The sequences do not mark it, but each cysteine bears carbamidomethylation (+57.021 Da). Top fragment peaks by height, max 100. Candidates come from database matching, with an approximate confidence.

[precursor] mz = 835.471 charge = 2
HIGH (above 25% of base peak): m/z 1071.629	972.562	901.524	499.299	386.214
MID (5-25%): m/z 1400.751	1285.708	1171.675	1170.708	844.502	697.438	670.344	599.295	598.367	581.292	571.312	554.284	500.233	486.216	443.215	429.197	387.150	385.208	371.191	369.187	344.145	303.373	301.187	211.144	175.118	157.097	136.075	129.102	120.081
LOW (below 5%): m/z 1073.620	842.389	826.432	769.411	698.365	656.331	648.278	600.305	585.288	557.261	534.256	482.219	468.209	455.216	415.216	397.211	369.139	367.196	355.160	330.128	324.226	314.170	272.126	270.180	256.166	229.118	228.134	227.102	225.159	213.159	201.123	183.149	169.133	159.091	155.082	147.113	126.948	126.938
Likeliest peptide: GVIDDVVAGFVVLPNR, confident, 99%
Modified residues: none
Calculated monoisotopic mass: 1668.9199 Da
Matched intensity: 77%
Backbone bonds with an ion: 13 of 15
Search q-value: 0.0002
Order taken from the database: G1-V2, P14-N15
Fragment matches:
  175.118 y1 +R
  386.214 y3 +PN
  499.299 y4 +L
  598.367 y5 +V
  697.438 y6 +V
  844.502 y7 +F
  901.524 y8 +G
  972.562 y9 +A
  1071.629 y10 +V
  1170.708 y11 +V
  1400.751 y13 +DD
  157.097 b2 +GV
  270.180 b3 +I
  385.208 b4 +D
  500.233 b5 +D
  698.365 b7 +VV
  769.411 b8 +A
  826.432 b9 +G
  369.187 y3-NH3
  367.196 b4-H2O
  482.219 b5-H2O
  581.292 b6-H2O
  129.102 a2
  183.149 LP-CO internal
  201.123 ID-CO internal
  211.144 LP internal
  213.159 VI internal
  228.134 VAG internal
  229.118 ID internal
  314.170 DVV internal
  330.128 DDV internal
  344.145 IDD internal
  429.197 DDVV internal
  443.215 VIDD internal
  120.081 imm F

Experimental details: enzyme=trypsin. Ions fragmented via HCD.